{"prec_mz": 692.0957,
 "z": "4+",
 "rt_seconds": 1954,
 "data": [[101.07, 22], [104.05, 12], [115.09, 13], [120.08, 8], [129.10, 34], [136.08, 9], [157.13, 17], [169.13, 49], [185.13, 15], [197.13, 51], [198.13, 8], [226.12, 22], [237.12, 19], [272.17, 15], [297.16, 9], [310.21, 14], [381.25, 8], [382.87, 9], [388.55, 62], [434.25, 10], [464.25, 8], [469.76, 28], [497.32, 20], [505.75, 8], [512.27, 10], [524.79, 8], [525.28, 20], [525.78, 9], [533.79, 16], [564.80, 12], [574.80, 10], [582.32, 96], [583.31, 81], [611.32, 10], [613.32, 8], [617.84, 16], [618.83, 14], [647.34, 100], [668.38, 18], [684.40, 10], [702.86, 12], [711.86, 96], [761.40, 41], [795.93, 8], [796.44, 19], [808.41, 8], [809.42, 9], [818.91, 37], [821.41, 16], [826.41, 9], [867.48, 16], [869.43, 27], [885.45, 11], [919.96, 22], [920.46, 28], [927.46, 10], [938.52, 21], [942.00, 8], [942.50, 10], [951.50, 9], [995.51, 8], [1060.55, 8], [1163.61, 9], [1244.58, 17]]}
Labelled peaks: 583.31 = y10²⁺, 618.83 = y11²⁺ +A, 647.34 = y12²⁺ +G, 711.86 = y13²⁺ +E, 761.40 = y14²⁺ +V, 818.91 = y15²⁺ +D, 869.43 = y16²⁺ +T, 919.96 = y17²⁺ +T, 464.25 = b4, 611.32 = b5 +F, 826.41 = b7 +NT, 927.46 = b8 +T, 1244.58 = b11 +TTD, 525.78 = y9-H2O²⁺, 574.80 = y10-NH3²⁺, 702.86 = y13-H2O²⁺, 297.16 = b5-H2O²⁺, 808.41 = b7-H2O, 505.75 = b9-H2O²⁺, 226.12 = internal GAP, 120.08 = imm(F), 136.08 = imm(Y), 920.46 = y17²⁺+i
Match: KTAYFNTTTTDVEGAPGLFFESRGR - 0.90
Modifications: none
Elemental formula: C123H185N33O40
Matched intensity: 44%
Source protein: Prepilin-type N-terminal cleavage/methylation domain-containing protein (Amuc_0745, B2UQ46)
Neutral mass: 2764.354 Da
Order not fixed by the main ion series: K1-Y4, N6-T7, P16-R25

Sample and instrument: Organism(s): Akkermansia muciniphila ATCC BAA-835. Sample conditions: strain: MucT (ATCC BAA-835); material: cells; medium: basal medium; treatment: vehicle control; time: 21 h. enzyme=trypsin. For these measurements the instrument was Orbitrap Exploris 480 and fragmentation was done by HCD.